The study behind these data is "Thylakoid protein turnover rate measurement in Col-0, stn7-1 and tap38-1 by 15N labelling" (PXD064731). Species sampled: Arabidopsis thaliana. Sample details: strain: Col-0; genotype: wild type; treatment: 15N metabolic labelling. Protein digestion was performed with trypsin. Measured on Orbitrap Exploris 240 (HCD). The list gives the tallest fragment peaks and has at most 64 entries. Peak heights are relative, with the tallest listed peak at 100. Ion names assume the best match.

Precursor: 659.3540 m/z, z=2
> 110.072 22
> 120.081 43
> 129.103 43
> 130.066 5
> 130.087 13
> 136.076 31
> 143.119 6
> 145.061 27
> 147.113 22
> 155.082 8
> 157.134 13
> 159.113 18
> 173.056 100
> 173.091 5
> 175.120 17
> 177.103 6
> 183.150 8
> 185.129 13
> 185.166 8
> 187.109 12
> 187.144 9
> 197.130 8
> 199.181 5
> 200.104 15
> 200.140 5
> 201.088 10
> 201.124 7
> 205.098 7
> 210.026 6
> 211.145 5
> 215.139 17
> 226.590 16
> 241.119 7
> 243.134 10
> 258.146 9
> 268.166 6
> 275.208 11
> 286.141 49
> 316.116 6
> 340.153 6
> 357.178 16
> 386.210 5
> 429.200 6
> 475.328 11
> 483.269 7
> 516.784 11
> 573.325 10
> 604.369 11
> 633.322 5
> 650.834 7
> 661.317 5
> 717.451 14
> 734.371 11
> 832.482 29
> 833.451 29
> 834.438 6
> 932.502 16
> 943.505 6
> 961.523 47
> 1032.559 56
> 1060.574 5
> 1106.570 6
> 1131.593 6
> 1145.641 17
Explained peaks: 173.056: b1; 1032.559: y9; 286.141: b2; 961.523: y8; 129.103: y1-18; 832.482: y7; 145.061: a1; 147.113: y1; 1145.641: y10; 215.139: int IE-28; 357.178: b3; 717.451: y6; 157.134: int LA-28; 185.129: int LA; 130.087: y1-17; 475.328: y4; 516.784: y9^2; 604.369: y5; 275.208: y2; 243.134: int IE; 573.325: y10^2; 201.088: int AE; 258.146: a2; 201.124: int SL; 650.834: p-17^2; 943.505: y8-18; 429.200: int LAED; 316.116: int AED; 173.091: int AE-28
Top candidate: (+43.01)-ELAEDIESLKK
ID confidence: 90%
PTMs: carbamylation on the N-terminus
Calculated mass: 1316.6824 Da
Precursor mass error: +8.4 ppm
Share of listed intensity explained: 61%
Cleavages seen: 9 of 10
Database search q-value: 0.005
Order taken from the database: S8-L9